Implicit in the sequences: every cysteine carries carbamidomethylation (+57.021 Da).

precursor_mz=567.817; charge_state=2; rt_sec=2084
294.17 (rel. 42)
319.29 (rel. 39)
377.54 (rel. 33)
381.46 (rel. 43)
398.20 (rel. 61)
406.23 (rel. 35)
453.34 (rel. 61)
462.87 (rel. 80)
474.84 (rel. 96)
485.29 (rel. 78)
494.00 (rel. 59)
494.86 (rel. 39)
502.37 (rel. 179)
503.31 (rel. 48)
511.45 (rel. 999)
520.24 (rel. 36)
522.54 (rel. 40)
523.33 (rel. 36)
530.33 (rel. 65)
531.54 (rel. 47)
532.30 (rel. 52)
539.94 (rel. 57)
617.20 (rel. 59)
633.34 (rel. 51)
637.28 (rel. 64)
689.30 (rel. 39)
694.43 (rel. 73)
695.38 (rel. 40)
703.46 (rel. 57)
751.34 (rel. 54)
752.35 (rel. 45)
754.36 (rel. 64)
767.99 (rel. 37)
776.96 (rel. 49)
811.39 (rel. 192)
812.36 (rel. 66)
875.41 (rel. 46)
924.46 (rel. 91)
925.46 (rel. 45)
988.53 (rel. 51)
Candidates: {"IPLGHDNQLK": "secure"}
Modifications: none; Monoisotopic mass: 1133.6193 Da; Explained intensity: 60%; Bonds covered: 7 of 9; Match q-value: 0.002; Species: Mesomycoplasma hyopneumoniae; Residues whose order the peaks leave open: H5-D6, N7-Q8
Explained peaks: y4 502.37, y6 +HD 754.36, y7 +G 811.39, y7^2 406.23, y8 +L 924.46, y8^2 462.87, y9^2 +P 511.45, b6 633.34, b8 +NQ 875.41, b9 +L 988.53, y4-NH3 485.29, y4 isotope 503.31, y7 isotope 812.36, y8 isotope 925.46

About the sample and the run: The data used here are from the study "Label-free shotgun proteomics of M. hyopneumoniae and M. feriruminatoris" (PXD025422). Organisms in this study: Mesomycoplasma hyopneumoniae 232 and Mycoplasma feriruminatoris. Conditions of this sample: strain: 232; material: cells; medium: Hayflick medium without glucose with 0.5% sodium pyruvate; time: 48 h growth. Enzymatic digestion was performed using trypsin. MS/MS on LTQ Orbitrap Velos, fragmentation by CID. Fragment masses are of low resolution, good to about 0.5 m/z.